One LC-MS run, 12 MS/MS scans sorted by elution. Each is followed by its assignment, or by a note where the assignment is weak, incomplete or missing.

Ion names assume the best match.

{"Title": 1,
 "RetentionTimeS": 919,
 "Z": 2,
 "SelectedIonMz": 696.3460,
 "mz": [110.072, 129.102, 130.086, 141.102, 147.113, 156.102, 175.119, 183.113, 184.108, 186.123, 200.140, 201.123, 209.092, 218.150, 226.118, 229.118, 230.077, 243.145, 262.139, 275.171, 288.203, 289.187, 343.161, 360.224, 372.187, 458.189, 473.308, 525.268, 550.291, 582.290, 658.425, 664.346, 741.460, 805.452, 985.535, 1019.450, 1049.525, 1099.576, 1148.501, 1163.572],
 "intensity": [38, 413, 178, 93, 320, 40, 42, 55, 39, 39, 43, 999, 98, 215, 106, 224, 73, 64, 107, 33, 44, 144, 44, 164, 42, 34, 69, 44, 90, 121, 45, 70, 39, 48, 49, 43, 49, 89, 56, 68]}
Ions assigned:
147.113 → y1
218.150 → y2
289.187 → y3
360.224 → y4
473.308 → y5
658.425 → y6
805.452 → y7
1049.525 → y9
525.268 → y9^2+
1163.572 → y10
582.290 → y10^2+
229.118 → b2
343.161 → b3
458.189 → b4
129.102 → y1-H2O
130.086 → y1-NH3
200.140 → y2-H2O
741.460 → y7-CH4SO
985.535 → y9-CH4SO
1099.576 → y10-CH4SO
550.291 → y10-CH4SO^2+
201.123 → a2
664.346 → precursor-CH4SO^2+
230.077 → internal ND
Top hit: DINDEM[Oxidation]K[Carbamidomethyl]IAAAK 75%

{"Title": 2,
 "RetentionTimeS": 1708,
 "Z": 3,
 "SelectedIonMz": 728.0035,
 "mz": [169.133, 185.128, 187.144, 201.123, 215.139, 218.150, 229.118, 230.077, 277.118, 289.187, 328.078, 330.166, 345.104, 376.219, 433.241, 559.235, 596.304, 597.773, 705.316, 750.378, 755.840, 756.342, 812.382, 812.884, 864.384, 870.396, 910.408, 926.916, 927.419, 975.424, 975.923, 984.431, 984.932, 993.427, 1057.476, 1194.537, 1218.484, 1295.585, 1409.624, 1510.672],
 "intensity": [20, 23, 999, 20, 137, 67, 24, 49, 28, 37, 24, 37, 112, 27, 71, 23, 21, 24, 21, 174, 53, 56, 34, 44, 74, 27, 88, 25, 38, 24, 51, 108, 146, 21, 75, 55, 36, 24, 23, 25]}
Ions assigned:
218.150 → y2
289.187 → y3
376.219 → y4
433.241 → y5
596.304 → y6
750.378 → y8
910.408 → y9
1057.476 → y10
1194.537 → y11
597.773 → y11^2+
1295.585 → y12
1409.624 → y13
705.316 → y13^2+
215.139 → b2
330.166 → b3
201.123 → y2-NH3
975.424 → y18-NH3^2+
1510.672 → b13-H2O
755.840 → b13-H2O^2+
187.144 → a2
229.118 → internal ID
756.342 → b13-H2O^2+ isotope
975.923 → y18-NH3^2+ isotope
Top hit: TIDN[Deamidated]DLVNTHFC[Carbamidomethyl]PGYGSAAK as its M+1 isotope 45%; TIDNDLVNTHFC[Carbamidomethyl]PGYGSAAK as its M+2 isotope 40%; TIDNDLVN[Deamidated]THFC[Carbamidomethyl]PGYGSAAK as its M+1 isotope 5%

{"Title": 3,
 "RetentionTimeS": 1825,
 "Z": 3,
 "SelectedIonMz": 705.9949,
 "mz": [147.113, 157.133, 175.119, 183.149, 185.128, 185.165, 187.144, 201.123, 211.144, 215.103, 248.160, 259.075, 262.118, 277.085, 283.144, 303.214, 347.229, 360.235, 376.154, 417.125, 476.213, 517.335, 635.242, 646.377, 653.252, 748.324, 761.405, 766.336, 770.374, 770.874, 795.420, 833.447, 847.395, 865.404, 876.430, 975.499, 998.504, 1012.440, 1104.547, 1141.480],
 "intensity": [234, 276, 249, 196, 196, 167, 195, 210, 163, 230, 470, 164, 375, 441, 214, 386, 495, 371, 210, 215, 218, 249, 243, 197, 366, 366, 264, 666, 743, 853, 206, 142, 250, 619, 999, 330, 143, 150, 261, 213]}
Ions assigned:
147.113 → y1
248.160 → y2
347.229 → y3
517.335 → y5
646.377 → y6
761.405 → y7
876.430 → y8
975.499 → y9
1104.547 → y10
653.252 → b6
766.336 → b7
865.404 → b8
1012.440 → b9
1141.480 → b10
635.242 → b6-H2O
748.324 → b7-H2O
847.395 → b8-H2O
201.123 → internal VT
215.103 → internal VD
259.075 → internal M[Oxidation]E-H2O
277.085 → internal M[Oxidation]E
376.154 → internal VM[Oxidation]E
417.125 → internal DDEG
Top hit: Q[Deamidated]EGHAELVM[Oxidation]EVDDEGIVTK 95%

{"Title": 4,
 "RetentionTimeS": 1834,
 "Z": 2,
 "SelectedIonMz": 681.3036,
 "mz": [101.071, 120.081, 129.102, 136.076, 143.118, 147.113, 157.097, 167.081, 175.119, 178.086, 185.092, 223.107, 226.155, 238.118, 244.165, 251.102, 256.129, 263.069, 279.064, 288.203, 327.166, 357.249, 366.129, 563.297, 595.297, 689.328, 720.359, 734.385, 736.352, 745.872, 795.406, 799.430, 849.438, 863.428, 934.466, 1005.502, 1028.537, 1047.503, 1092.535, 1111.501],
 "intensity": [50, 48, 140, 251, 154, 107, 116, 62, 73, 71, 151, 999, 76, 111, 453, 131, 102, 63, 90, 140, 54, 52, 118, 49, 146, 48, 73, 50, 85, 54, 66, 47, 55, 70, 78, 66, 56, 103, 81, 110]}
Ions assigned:
147.113 → y1
244.165 → y2
357.249 → y3
720.359 → y6
1111.501 → y9
251.102 → b2
366.129 → b3
129.102 → y1-H2O
226.155 → y2-H2O
1047.503 → y9-CH4SO
223.107 → a2
279.064 → internal DM[Dioxidation]
136.076 → imm(Y)
Top hit: SYDM[Dioxidation]LSM[Oxidation]ELPK 90%

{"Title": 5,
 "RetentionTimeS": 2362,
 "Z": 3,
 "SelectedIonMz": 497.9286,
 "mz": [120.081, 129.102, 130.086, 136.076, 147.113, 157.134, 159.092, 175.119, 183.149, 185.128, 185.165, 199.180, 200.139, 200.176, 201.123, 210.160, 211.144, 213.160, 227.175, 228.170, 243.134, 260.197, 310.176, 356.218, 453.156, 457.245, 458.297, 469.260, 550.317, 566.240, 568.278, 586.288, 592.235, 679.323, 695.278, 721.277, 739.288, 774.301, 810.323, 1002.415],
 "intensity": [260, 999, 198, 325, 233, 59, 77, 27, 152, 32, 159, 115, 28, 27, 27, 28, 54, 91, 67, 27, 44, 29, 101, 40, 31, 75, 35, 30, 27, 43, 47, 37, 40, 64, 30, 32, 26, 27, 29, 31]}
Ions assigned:
147.113 → y1
310.176 → y2
457.245 → y3
586.288 → y4
739.288 → y5
810.323 → y6
228.170 → b2
129.102 → y1-H2O
130.086 → y1-NH3
568.278 → y4-H2O
721.277 → y5-H2O
210.160 → b2-H2O
211.144 → b2-NH3
200.176 → a2
356.218 → internal ILE
453.156 → internal EVAE[Cation:Al]
120.081 → imm(F)
136.076 → imm(Y)
Top hit: KVILEVAEEFYK plus an aluminium ion in place of three protons (+23.958 Da), site not determined 90%

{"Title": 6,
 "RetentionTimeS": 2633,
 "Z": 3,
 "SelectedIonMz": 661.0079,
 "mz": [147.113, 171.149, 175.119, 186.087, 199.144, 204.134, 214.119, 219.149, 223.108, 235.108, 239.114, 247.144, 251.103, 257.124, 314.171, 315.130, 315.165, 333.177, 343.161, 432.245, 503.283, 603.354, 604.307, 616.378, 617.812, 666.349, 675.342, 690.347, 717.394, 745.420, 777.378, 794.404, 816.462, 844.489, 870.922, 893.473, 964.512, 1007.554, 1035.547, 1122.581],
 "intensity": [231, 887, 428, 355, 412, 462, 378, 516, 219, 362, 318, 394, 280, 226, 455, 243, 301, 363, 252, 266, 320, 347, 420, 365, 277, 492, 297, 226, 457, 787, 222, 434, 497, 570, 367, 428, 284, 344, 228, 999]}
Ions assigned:
147.113 → y1
204.134 → y2
333.177 → y3
432.245 → y4
503.283 → y5
666.349 → y6
794.404 → y7
893.473 → y8
964.512 → y9
1035.547 → y10
214.119 → b2
343.161 → b3
690.347 → b6
777.378 → y7-NH3
315.165 → a3
257.124 → internal AGQ
315.130 → internal NEA
Top hit: VNEAYLAGQAAVQYAVEGK 99%

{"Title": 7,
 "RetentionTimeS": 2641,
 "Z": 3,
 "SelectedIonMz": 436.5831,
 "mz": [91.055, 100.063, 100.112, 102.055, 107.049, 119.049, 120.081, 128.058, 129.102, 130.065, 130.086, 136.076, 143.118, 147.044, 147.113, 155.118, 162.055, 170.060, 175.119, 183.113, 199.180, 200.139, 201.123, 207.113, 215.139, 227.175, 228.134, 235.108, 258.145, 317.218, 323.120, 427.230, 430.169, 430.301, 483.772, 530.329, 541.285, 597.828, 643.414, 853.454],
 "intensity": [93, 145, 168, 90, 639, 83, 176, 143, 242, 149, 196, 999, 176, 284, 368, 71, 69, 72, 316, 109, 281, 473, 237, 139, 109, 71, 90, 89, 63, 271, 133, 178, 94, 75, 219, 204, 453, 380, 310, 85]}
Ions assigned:
175.119 → y1
530.329 → y4
853.454 → y6
427.230 → y6^2+
483.772 → y7^2+
541.285 → y8^2+
597.828 → y9^2+
227.175 → b2
199.180 → a2
102.055 → imm(E)
Top hit: ILDIEH[Carbamidomethyl]LLER 65%; ILDIE[Carbamidomethyl]HLLER 10%

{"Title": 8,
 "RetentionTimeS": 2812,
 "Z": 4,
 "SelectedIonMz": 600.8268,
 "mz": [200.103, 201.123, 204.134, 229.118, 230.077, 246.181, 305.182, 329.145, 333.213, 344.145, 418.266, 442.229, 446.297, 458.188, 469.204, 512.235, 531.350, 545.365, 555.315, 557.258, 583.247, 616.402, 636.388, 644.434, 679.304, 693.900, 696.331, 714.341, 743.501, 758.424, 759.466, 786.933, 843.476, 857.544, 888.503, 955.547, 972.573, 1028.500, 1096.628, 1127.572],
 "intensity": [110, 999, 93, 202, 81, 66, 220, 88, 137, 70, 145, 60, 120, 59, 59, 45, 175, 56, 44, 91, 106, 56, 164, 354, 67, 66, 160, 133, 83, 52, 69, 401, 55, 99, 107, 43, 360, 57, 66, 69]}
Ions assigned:
246.181 → y2
333.213 → y3
446.297 → y4
545.365 → y5
616.402 → y6
636.388 → y12^2+
693.900 → y13^2+
758.424 → y14^2+
786.933 → y15^2+
843.476 → y16^2+
714.341 → b6
469.204 → b4-H2O
583.247 → b5-H2O
696.331 → b6-H2O
344.145 → internal EDV
Top hit: ENDKNLLGEDVREGLTAVISVK as its M+1 isotope 90%

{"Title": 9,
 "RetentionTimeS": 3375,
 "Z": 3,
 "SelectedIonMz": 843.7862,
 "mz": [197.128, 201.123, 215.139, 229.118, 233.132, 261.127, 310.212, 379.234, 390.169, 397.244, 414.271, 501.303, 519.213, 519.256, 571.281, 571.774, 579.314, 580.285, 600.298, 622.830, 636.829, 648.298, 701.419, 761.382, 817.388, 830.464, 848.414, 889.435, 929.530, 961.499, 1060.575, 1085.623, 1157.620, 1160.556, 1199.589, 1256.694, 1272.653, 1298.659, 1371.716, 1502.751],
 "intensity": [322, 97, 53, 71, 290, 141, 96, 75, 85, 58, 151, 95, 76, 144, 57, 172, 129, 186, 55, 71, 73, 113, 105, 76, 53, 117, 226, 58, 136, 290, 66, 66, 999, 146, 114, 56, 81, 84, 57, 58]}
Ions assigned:
519.256 → y4
648.298 → y5
761.382 → y6
848.414 → y7
961.499 → y8
1060.575 → y9
1157.620 → y10
579.314 → y10^2+
1256.694 → y11
261.127 → b2
390.169 → b3
519.213 → b4
889.435 → b7
580.285 → b10^2+
1272.653 → b11
636.829 → b11^2+
1371.716 → b12
197.128 → b2-CH4SO
571.281 → b10-H2O^2+
571.774 → b10-NH3^2+
233.132 → a2
201.123 → internal IS
229.118 → internal EV
310.212 → internal IVP
397.244 → internal PVIS
Top hit: M[Oxidation]IEQ[Deamidated]LKEVGNIVPVISIEGWEK as its M+1 isotope 90%

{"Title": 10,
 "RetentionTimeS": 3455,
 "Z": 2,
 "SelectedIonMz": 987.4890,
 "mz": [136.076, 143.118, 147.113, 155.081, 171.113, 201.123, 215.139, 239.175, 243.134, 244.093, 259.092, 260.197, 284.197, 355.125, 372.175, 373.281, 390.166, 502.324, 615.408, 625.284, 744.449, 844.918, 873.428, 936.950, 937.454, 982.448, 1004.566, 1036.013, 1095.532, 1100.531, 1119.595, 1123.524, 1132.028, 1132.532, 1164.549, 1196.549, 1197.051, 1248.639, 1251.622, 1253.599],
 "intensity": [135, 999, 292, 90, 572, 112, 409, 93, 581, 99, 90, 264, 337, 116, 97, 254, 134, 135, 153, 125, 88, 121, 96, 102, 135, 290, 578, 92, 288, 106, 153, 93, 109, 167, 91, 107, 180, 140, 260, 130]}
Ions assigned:
147.113 → y1
625.284 → y5
982.448 → y9
1095.532 → y10
1251.622 → y12
844.918 → y16^2+
873.428 → y17^2+
201.123 → a2
Top hit: DIGPGPWGVIGSNVSDFEK 90%

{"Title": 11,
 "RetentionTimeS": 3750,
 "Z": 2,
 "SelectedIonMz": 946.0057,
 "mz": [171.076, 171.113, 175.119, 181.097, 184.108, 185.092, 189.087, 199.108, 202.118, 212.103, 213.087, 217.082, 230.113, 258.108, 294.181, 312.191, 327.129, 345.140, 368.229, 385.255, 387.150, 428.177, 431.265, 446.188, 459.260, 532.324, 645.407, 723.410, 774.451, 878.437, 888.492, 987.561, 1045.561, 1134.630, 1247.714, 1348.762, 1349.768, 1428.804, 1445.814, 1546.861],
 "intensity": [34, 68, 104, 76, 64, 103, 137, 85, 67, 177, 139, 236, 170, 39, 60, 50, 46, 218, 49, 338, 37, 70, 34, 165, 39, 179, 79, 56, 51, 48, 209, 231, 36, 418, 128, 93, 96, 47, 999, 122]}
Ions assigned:
175.119 → y1
385.255 → y3
532.324 → y4
645.407 → y5
774.451 → y6
888.492 → y7
987.561 → y8
1134.630 → y9
1247.714 → y10
1348.762 → y11
1445.814 → y12
723.410 → y12^2+
1546.861 → y13
217.082 → b2
345.140 → b3
446.188 → b4
368.229 → y3-NH3
327.129 → b3-H2O
428.177 → b4-H2O
189.087 → a2
171.113 → internal TP-CO
181.097 → internal TP-H2O
199.108 → internal TP
202.118 → internal QT-CO
212.103 → internal QT-H2O
230.113 → internal QT
258.108 → internal EQ
294.181 → internal PTL-H2O
312.191 → internal PTL
459.260 → internal PTLF
1349.768 → y11 isotope
Top hit: SEQTPTLFVNELFPIR 75%

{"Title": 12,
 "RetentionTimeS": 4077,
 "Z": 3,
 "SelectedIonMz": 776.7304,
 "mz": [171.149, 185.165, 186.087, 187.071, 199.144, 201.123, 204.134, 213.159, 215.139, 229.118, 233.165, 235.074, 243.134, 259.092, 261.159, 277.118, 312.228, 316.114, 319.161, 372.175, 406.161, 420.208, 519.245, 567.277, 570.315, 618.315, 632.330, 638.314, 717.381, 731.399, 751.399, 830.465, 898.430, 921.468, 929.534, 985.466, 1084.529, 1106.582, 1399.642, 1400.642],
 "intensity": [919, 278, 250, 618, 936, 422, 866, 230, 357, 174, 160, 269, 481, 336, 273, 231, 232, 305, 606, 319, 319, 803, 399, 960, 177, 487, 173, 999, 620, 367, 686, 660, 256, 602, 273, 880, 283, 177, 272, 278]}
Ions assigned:
204.134 → y2
319.161 → y3
420.208 → y4
567.277 → y5
638.314 → y6
751.399 → y7
898.430 → y8
985.466 → y9
1084.529 → y10
1399.642 → y13
199.144 → b2
312.228 → b3
570.315 → b5
717.381 → b6
830.465 → b7
929.534 → b8
921.468 → y9-CH4SO
171.149 → a2
185.165 → internal VI-CO
187.071 → internal GQ[Deamidated]
201.123 → internal EV-CO
213.159 → internal VI
215.139 → internal IE-CO
229.118 → internal EV
233.165 → internal FL-CO
235.074 → internal SM[Oxidation]
243.134 → internal IE
259.092 → internal EE
261.159 → internal FL
277.118 → internal EF
316.114 → internal GQ[Deamidated]E
372.175 → internal IEE
406.161 → internal EEF
519.245 → internal IEEF
1400.642 → y13 isotope
Top hit: VVIEEFLVGQ[Deamidated]EVSM[Oxidation]LAFTDGK 95%

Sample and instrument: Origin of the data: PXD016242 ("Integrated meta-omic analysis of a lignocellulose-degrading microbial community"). Sample conditions: organism: SEM1b microbial consortium (Ruminiclostridium thermocellum, Coprothermobacter proteolyticus, Methanothermobacter thermautotrophicus and others); material: cells from culture; medium: spruce cellulose medium; time: 23 h. Digestion: trypsin. Run on Q Exactive, fragmented with HCD.